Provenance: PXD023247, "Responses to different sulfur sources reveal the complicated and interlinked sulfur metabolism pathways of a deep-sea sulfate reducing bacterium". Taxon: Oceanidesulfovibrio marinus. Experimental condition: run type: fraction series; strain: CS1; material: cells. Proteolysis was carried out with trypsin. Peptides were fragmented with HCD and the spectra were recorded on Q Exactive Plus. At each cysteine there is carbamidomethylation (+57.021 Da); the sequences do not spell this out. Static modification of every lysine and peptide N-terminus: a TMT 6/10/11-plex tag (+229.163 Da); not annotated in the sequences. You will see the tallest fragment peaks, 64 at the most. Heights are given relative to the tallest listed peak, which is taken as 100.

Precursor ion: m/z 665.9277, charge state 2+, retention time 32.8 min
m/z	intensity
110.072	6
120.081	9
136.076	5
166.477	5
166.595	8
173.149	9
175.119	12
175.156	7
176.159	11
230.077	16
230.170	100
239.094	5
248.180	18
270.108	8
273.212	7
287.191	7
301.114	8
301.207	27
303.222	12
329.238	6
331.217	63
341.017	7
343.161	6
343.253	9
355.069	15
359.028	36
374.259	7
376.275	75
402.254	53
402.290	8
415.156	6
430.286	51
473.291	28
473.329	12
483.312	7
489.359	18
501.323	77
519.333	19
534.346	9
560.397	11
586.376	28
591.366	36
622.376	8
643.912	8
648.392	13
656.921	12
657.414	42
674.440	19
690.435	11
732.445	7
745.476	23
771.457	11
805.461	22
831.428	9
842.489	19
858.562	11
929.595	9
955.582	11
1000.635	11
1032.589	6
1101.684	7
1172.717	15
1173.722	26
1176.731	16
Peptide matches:
#1 TAALANAIK - 99%
Chemical formula: C54[13C]8H109N13[15N]2O16; Calculated mass: 1329.8386 Da; Cleavages seen: 8 of 8; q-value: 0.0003; Observed mass: 1329.841 Da; Specificity: one end was not made by the enzyme
Peak identities: 376.275 -> y1, 489.359 -> y2, 560.397 -> y3, 674.440 -> y4, 745.476 -> y5, 858.562 -> y6, 929.595 -> y7, 1000.635 -> y8, 331.217 -> b1, 402.254 -> b2, 473.291 -> b3, 586.376 -> b4, 657.414 -> b5, 771.457 -> b6, 842.489 -> b7, 955.582 -> b8, 303.222 -> a1, 374.259 -> a2, 656.921 -> precursor-H2O²⁺, 230.170 -> tag ion